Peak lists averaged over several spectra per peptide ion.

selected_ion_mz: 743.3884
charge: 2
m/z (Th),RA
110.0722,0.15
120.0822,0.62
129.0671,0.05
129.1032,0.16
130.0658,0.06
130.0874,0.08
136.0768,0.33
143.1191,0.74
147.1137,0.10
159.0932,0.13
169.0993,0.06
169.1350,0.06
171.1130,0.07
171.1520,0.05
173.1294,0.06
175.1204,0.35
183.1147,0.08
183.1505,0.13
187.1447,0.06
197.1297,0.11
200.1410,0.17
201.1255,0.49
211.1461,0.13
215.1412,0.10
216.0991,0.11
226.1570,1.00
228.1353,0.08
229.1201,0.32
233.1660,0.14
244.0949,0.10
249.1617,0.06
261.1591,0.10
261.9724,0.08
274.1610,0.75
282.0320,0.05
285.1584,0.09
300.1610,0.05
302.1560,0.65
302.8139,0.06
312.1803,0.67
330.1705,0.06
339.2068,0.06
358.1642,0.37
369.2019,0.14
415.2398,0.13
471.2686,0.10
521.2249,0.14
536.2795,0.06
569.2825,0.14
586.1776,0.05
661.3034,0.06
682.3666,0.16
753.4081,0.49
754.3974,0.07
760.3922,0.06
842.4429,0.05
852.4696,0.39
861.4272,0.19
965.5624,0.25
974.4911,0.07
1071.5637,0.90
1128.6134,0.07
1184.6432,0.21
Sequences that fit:
1. DLEYLVALAEH(+57.02)R | 80%
2. DLEYLVALAE(+57.02)HR | 20%
From protein: DNA-binding transcriptional dual regulator OxyR (oxyR, P0ACQ4)
Position in protein: 5-16
Fragment annotation, taking the likeliest candidate: [(175.12, "y1"), (369.20, "y2"), (569.28, "y4"), (682.37, "y5"), (753.41, "y6"), (852.47, "y7"), (965.56, "y8"), (1128.61, "y9"), (229.12, "b2"), (358.16, "b3"), (521.22, "b4"), (201.13, "a2"), (330.17, "a3"), (110.07, "imm(H)"), (136.08, "imm(Y)")]

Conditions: Sample from Escherichia coli. Fragmentation type: HCD.